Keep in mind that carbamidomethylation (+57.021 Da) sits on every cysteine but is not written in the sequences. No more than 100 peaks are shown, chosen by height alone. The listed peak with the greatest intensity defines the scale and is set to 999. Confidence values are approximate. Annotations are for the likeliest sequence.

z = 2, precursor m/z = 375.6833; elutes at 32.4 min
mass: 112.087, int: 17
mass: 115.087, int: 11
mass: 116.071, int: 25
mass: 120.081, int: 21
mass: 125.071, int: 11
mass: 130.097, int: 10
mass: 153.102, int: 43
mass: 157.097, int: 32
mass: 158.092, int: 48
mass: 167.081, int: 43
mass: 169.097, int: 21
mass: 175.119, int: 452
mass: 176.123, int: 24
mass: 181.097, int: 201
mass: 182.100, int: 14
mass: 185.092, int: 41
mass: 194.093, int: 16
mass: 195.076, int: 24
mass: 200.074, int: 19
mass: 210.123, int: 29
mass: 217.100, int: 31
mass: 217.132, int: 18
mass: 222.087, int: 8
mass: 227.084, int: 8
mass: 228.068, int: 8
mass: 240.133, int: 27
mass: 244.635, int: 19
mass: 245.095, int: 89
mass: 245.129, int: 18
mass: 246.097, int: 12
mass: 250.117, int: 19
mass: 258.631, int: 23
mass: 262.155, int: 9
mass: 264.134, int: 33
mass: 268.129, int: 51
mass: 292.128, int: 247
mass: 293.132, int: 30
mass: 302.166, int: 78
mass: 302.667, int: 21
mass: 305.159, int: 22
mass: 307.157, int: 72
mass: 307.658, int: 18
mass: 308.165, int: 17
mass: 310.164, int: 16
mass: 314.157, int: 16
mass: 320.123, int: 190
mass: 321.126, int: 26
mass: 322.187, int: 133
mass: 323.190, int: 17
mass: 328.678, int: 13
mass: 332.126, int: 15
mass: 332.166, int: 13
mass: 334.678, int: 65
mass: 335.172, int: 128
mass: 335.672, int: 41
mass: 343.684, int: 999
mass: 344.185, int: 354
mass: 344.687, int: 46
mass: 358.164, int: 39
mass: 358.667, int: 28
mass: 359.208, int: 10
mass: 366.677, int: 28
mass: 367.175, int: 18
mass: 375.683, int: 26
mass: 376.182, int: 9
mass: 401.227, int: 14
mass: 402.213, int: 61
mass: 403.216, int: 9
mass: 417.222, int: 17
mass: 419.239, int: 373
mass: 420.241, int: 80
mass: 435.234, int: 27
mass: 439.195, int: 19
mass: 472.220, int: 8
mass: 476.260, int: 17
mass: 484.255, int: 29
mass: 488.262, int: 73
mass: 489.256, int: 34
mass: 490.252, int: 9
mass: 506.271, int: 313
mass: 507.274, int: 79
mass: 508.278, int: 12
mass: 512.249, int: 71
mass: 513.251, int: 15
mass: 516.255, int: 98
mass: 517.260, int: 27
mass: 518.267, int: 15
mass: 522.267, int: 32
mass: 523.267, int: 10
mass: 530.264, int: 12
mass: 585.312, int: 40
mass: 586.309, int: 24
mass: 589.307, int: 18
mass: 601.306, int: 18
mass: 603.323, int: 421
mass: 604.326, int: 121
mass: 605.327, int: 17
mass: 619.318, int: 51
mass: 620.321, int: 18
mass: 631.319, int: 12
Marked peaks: [(175.12, "y1"), (322.19, "y2"), (419.24, "y3"), (506.27, "y4"), (603.32, "y5"), (302.17, "y5^2+"), (245.10, "b2"), (332.13, "b3"), (158.09, "y1-17"), (305.16, "y2-17"), (401.23, "y3-18"), (402.21, "y3-17"), (488.26, "y4-18"), (244.64, "y4-18^2+"), (245.13, "y4-17^2+"), (585.31, "y5-18"), (181.10, "b2-64"), (227.08, "b2-18"), (268.13, "b3-64"), (512.25, "b5-64"), (217.10, "a2"), (343.68, "p-64^2+"), (366.68, "p-18^2+"), (375.68, "p^2+"), (157.10, "int. PS-28"), (167.08, "int. PS-18"), (185.09, "int. PS"), (112.09, "imm R-17"), (120.08, "imm F"), (176.12, "y1 13C"), (182.10, "b2-64 13C"), (246.10, "b2 13C"), (302.67, "y5^2+ 13C"), (323.19, "y2 13C"), (344.19, "p-64^2+ 13C"), (344.69, "p-64^2+ 13C2"), (376.18, "p^2+ 13C"), (403.22, "y3-17 13C"), (420.24, "y3 13C"), (507.27, "y4 13C"), (508.28, "y4 13C2"), (513.25, "b5-64 13C"), (604.33, "y5 13C"), (605.33, "y5 13C2")]
Best hit: M(ox)PSPFR (confidence 99%)
Chemical formula: C33H51N9O9S
Theoretical neutral mass: 749.3530 Da
Protein match: Protein ITPRID2 (ITPRID2, P28290)
Protein positions: 1038-1043
Precursor neutral mass: 749.352 Da
Order taken from the database: none

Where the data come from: In terms of species, the sample is from Homo sapiens. The peptides result from digestion with trypsin. The peptide ions were fragmented by HCD.